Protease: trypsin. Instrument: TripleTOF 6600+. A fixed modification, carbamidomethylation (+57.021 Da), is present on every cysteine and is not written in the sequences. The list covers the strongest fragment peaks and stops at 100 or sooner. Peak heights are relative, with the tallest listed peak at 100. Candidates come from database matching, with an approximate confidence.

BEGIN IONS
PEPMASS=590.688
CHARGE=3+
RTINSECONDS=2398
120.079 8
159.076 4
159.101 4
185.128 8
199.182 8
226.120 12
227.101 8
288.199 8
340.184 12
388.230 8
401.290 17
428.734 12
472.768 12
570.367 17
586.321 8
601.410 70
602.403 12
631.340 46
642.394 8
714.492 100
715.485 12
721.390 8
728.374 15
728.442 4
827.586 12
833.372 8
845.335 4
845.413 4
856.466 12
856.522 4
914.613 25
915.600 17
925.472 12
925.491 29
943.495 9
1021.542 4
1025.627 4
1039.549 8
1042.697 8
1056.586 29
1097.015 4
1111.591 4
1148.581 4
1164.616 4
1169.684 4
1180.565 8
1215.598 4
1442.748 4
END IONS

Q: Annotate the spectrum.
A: 288.20 (y2 +LR), 401.29 (y3 +L), 601.41 (y5 +SL), 714.49 (y6 +I), 827.59 (y7 +I), 914.61 (y8 +S), 570.37 (y10 2+ +PQ), 631.34 (b5), 856.47 (b7 +PQ), 428.73 (b7 2+), 943.50 (b8 +S), 1056.59 (b9 +I), 1169.68 (b10 +I), 1025.63 (y9-NH3), 925.47 (b8-H2O), 1039.55 (b9-NH3), 226.12 (int PQ)

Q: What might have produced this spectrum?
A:
#1 KYPELPQSIISLLLR - 0.99

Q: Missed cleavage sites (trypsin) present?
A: The enzyme failed to cut after K1, giving a count of 1.